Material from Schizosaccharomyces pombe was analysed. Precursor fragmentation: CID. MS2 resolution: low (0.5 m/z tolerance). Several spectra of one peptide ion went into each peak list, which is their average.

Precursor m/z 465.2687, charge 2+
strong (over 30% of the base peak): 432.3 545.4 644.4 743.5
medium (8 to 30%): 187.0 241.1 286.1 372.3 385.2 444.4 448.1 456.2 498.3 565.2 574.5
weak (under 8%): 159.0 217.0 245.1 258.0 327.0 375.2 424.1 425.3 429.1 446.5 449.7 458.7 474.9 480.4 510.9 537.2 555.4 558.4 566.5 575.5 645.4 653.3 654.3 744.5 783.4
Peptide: DAVVLGVEK, 99%
Molecular formula: C41H72N10O14 | Theoretical neutral mass: 928.5229 Da | Explained intensity: 76% | Cleavages seen: 7 of 8
Peak assignments:
mz,ion
159.0,a2
187.0,b2
286.1,b3
372.3,y7^2
375.2,y3
385.2,b4
432.3,y4
456.2,precursor-H2O^2
480.4,b5-H2O
498.3,b5
545.4,y5
555.4,b6
644.4,y6
645.4,y6 isotope
654.3,b7
743.5,y7
744.5,y7 isotope
783.4,b8